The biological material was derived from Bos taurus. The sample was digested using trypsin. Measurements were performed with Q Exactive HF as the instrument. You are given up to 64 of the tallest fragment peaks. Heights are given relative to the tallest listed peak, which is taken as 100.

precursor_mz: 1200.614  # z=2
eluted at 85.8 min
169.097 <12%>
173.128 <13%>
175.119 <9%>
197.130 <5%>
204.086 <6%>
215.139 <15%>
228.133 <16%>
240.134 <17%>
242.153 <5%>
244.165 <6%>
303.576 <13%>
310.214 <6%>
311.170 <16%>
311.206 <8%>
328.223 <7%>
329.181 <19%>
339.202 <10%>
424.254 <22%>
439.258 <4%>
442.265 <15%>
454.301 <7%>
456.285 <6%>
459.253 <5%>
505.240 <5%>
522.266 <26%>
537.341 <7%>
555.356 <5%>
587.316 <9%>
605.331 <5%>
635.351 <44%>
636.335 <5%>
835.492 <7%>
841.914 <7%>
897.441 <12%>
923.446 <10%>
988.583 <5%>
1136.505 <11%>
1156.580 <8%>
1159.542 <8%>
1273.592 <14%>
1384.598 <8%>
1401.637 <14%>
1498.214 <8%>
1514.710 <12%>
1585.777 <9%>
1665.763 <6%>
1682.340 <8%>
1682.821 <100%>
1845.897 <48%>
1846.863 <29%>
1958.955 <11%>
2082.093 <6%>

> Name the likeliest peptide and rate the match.
VQTLIYPALQNFDFDLPSYR (prob. 99%)

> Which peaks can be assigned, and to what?
1682.821: y14+, 1845.897: y15+, 635.351: y5+, 522.266: y4+, 424.254: b4-H2O+, 329.181: b3+, 228.133: b2+, 311.170: b3-H2O+, 442.265: b4+, 215.139: internal-TL, 1273.592: y10+, 1401.637: y11+, 1514.710: y12+, 169.097: internal-PA, 897.441: y7+, 1958.955: y16+, 923.446: y15++, 1585.777: y13+, 175.119: y1+, 1159.542: y9+, 1384.598: y11-NH3+, 328.223: internal-TLI, 537.341: b5-H2O+, 841.914: y14++, 310.214: internal-TLI-H2O, 1665.763: y14-NH3+, 456.285: internal-QTLI, 555.356: b5+, 197.130: internal-TL-H2O, 505.240: y4-NH3+

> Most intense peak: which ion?
That's y14+ at m/z 1682.821, in other words the last 14 residues (PALQNFDFDLPSYR), charge 1+.

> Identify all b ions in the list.
b2, b3, b4 and b5.